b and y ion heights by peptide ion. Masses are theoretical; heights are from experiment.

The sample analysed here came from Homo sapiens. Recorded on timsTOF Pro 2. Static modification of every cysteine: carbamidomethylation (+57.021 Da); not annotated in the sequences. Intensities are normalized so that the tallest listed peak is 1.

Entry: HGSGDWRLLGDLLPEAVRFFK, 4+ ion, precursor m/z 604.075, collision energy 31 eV
597.786; 1.000 (b_11(2+))
710.870; 0.914 (b_13(2+))
654.328; 0.886 (b_12(2+))
497.279; 0.862 (y_8(2+))
454.168; 0.658 (b_5)
455.220; 0.559 (b_8(2+))
553.821; 0.421 (y_9(2+))
993.552; 0.378 (y_8)
540.273; 0.370 (b_10(2+))
896.499; 0.358 (y_7)
1194.565; 0.346 (b_11)
294.181; 0.311 (y_2)
767.456; 0.311 (y_6)
597.351; 0.291 (y_4)
1022.517; 0.224 (b_9)
1307.649; 0.169 (b_12)
696.419; 0.075 (y_5)

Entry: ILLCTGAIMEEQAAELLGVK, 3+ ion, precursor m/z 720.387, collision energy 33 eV
729.451; 1.000 (y_7)
729.396; 0.945 (b_7)
658.413; 0.899 (y_6)
416.287; 0.895 (y_4)
910.450; 0.807 (y_17(2+))
928.546; 0.784 (y_9)
842.480; 0.702 (b_8)
751.400; 0.661 (y_14(2+))
529.298; 0.583 (y_10(2+))
529.371; 0.583 (y_5)
1057.589; 0.583 (y_10)
464.777; 0.564 (y_9(2+))
1186.631; 0.537 (y_11)
601.338; 0.523 (b_5)
593.819; 0.500 (y_11(2+))
659.340; 0.500 (y_12(2+))
966.992; 0.440 (y_18(2+))
800.488; 0.408 (y_8)
830.435; 0.399 (y_16(2+))
500.290; 0.298 (b_4)
1102.563; 0.261 (b_10)
715.882; 0.257 (y_13(2+))
1317.672; 0.229 (y_12)
973.521; 0.161 (b_9)
658.359; 0.128 (b_6)
1231.606; 0.046 (b_11)

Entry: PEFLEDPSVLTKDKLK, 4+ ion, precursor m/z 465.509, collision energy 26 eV
564.853; 1.000 (y_10(2+))
423.276; 0.795 (y_7(2+))
516.327; 0.731 (y_9(2+))
616.298; 0.660 (b_5)
472.811; 0.641 (y_8(2+))
631.414; 0.551 (y_5)
732.461; 0.526 (y_6)
731.325; 0.519 (b_6)
487.255; 0.365 (b_4)
374.171; 0.333 (b_3)
845.545; 0.333 (y_7)

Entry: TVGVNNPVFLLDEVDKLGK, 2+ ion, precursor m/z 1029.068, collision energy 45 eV
788.451; 1.000 (y_7)
585.299; 0.761 (b_6)
1129.646; 0.655 (y_10)
781.420; 0.641 (b_8)
357.213; 0.563 (b_4)
560.340; 0.542 (y_5)
471.256; 0.528 (b_5)
1472.836; 0.514 (y_13)
903.478; 0.500 (y_8)
1041.573; 0.373 (b_10)
1154.657; 0.352 (b_11)
1276.715; 0.253 (y_11)

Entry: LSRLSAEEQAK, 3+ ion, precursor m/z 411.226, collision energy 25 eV
559.794; 1.000 (y_10(2+))
357.224; 0.604 (b_3)
675.331; 0.489 (y_6)
757.420; 0.446 (b_7)
516.278; 0.412 (y_9(2+))
557.341; 0.388 (b_5)
507.764; 0.377 (b_9(2+))
604.294; 0.373 (y_5)
628.378; 0.373 (b_6)
470.309; 0.369 (b_4)
475.251; 0.285 (y_4)
346.208; 0.269 (y_3)
886.463; 0.077 (b_8)

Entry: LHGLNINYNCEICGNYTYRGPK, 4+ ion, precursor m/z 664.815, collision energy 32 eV
664.824; 1.000 (y_11(2+))
648.383; 0.963 (b_6)
535.299; 0.823 (b_5)
762.426; 0.593 (b_7)
809.361; 0.558 (y_13(2+))
729.346; 0.433 (y_12(2+))
608.282; 0.425 (y_10(2+))
866.383; 0.375 (y_14(2+))
301.187; 0.307 (y_3)
308.172; 0.302 (b_3)
381.716; 0.302 (b_7(2+))
925.489; 0.247 (b_8)
251.150; 0.242 (b_2)
463.248; 0.240 (b_8(2+))
520.270; 0.228 (b_9(2+))
801.364; 0.228 (b_13(2+))
947.914; 0.226 (y_15(2+))
721.348; 0.211 (b_12(2+))
600.285; 0.188 (b_10(2+))
528.267; 0.181 (y_9(2+))
1055.527; 0.167 (y_9)
664.806; 0.165 (b_11(2+))
457.288; 0.163 (y_4)
361.203; 0.156 (y_6(2+))
1215.557; 0.151 (y_10)
442.735; 0.149 (y_7(2+))
1118.499; 0.137 (y_18(2+))
721.399; 0.130 (y_6)
1039.532; 0.128 (b_9)
421.256; 0.114 (b_4)
998.505; 0.105 (y_8)
884.462; 0.102 (y_7)
1328.605; 0.102 (b_11)
1199.563; 0.095 (b_10)
1328.642; 0.093 (y_11)
620.352; 0.084 (y_5)
1457.684; 0.065 (y_12)
1004.936; 0.018 (y_16(2+))

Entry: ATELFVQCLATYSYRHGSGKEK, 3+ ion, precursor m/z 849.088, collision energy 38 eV
574.794; 1.000 (y_10(2+))
1066.023; 0.815 (y_18(2+))
302.135; 0.640 (b_3)
742.384; 0.608 (y_7)
742.368; 0.563 (y_13(2+))
878.925; 0.554 (y_15(2+))
798.910; 0.541 (y_14(2+))
789.414; 0.491 (b_7)
942.955; 0.469 (y_16(2+))
992.489; 0.459 (y_17(2+))
1122.565; 0.450 (y_19(2+))
656.326; 0.374 (y_11(2+))
949.445; 0.351 (b_8)
1187.086; 0.342 (y_20(2+))
562.287; 0.288 (b_5)
1148.581; 0.248 (y_10)
661.356; 0.243 (b_6)
415.219; 0.189 (b_4)
1133.566; 0.135 (b_10)
605.325; 0.090 (y_6)

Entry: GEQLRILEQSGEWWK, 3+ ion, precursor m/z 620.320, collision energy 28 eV
836.944; 1.000 (y_13(2+))
792.367; 0.578 (y_6)
584.315; 0.529 (b_5)
716.373; 0.504 (y_11(2+))
1049.469; 0.480 (y_8)
705.336; 0.423 (y_5)
772.915; 0.387 (y_12(2+))
470.267; 0.378 (b_8(2+))
697.399; 0.336 (b_6)
292.661; 0.321 (b_5(2+))
396.687; 0.319 (y_6(2+))
856.923; 0.301 (b_14(2+))
920.426; 0.301 (y_7)
460.717; 0.285 (y_7(2+))
324.661; 0.272 (y_4(2+))
525.238; 0.265 (y_8(2+))
638.322; 0.265 (y_10(2+))
534.296; 0.263 (b_9(2+))
405.745; 0.250 (b_7(2+))
519.271; 0.234 (y_3)
577.812; 0.221 (b_10(2+))
315.130; 0.217 (b_3)
648.314; 0.217 (y_4)
349.203; 0.212 (b_6(2+))
763.884; 0.201 (b_13(2+))
1162.553; 0.195 (y_9)
810.483; 0.190 (b_7)
581.780; 0.188 (y_9(2+))
1067.584; 0.177 (b_9)
428.214; 0.175 (b_4)
333.192; 0.142 (y_2)
670.844; 0.117 (b_12(2+))
939.526; 0.082 (b_8)

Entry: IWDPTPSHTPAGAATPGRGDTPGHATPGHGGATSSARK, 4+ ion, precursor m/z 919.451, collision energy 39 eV
415.198; 1.000 (b_3)
613.298; 0.780 (b_5)
563.292; 0.746 (y_12(2+))
300.171; 0.687 (b_2)
1297.661; 0.669 (y_14)
1503.723; 0.652 (b_15)
931.449; 0.525 (y_20(2+))
1226.624; 0.441 (y_13)

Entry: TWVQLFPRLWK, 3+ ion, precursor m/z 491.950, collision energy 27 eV
699.430; 1.000 (y_5)
544.324; 0.917 (y_8(2+))
959.583; 0.731 (y_7)
288.134; 0.607 (b_2)
846.498; 0.600 (y_6)
593.858; 0.572 (y_9(2+))
480.295; 0.524 (y_7(2+))

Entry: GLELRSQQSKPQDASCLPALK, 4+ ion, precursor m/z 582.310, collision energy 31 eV
569.341; 1.000 (b_5)
813.416; 0.724 (b_15(2+))
788.433; 0.665 (y_7)
600.308; 0.650 (y_11(2+))
701.401; 0.493 (y_6)
949.973; 0.483 (b_17(2+))
784.431; 0.473 (b_7)
893.431; 0.443 (b_16(2+))
734.381; 0.438 (b_13(2+))
656.373; 0.434 (b_6)
664.356; 0.404 (y_12(2+))
428.287; 0.384 (y_4)
541.371; 0.379 (y_5)
859.471; 0.365 (y_8)
974.498; 0.286 (y_9)
1199.609; 0.261 (y_11)
769.900; 0.227 (b_14(2+))
912.490; 0.222 (b_8)
957.497; 0.187 (y_17(2+))

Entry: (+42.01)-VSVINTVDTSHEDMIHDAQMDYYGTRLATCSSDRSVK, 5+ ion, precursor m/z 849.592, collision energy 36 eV
328.187; 1.000 (b_3)
441.271; 0.801 (b_4)
1003.960; 0.543 (b_18(2+))
968.441; 0.520 (b_17(2+))
656.361; 0.490 (b_6)
989.968; 0.388 (y_17(2+))
1055.488; 0.379 (y_18(2+))
555.314; 0.369 (b_5)
1683.789; 0.238 (b_15)
850.923; 0.160 (y_15(2+))
1324.638; 0.121 (b_12)